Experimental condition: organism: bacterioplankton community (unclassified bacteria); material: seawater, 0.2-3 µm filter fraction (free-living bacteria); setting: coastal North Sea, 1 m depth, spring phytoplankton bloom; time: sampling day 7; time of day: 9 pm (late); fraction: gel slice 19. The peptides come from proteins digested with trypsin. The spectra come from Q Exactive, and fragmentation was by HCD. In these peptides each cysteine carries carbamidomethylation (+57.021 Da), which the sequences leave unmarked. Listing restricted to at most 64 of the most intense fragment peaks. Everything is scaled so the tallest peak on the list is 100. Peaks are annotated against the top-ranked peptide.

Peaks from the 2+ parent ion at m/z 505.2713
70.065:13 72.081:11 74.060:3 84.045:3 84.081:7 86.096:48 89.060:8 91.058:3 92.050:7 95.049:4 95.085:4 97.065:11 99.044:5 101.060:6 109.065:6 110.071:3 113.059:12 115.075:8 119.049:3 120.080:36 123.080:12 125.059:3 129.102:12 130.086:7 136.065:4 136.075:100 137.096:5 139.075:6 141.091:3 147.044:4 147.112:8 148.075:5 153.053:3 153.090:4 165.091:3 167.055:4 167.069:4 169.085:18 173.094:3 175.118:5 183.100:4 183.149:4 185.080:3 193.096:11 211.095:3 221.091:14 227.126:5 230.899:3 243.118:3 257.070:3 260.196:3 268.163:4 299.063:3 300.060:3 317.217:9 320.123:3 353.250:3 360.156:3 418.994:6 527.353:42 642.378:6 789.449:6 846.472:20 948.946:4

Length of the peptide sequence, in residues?
The peptide is 9 residues long.

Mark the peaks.
147.112 = y1 | 260.196 = y2 | 317.217 = y3 | 527.353 = y5 | 642.378 = y6 | 789.449 = y7 | 846.472 = y8 | 221.091 = b2 | 129.102 = y1-H2O | 130.086 = y1-NH3 | 193.096 = a2 | 268.163 = int. PLG | 320.123 = int. GFD | 360.156 = int. FDP | 70.065 = imm P | 84.081 = imm K-NH3 | 86.096 = imm L/I | 120.080 = imm F | 136.075 = imm Y

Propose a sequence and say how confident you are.
YGFDPLGLK
Assignment confidence: 99%

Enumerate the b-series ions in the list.
b2.

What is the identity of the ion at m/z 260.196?
m/z 260.196 is labelled y2, which refers to the last 2 residues (LK), charge 1+.

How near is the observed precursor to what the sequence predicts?
The calculated value is m/z 505.2713, and the resulting error is 0.0 ppm.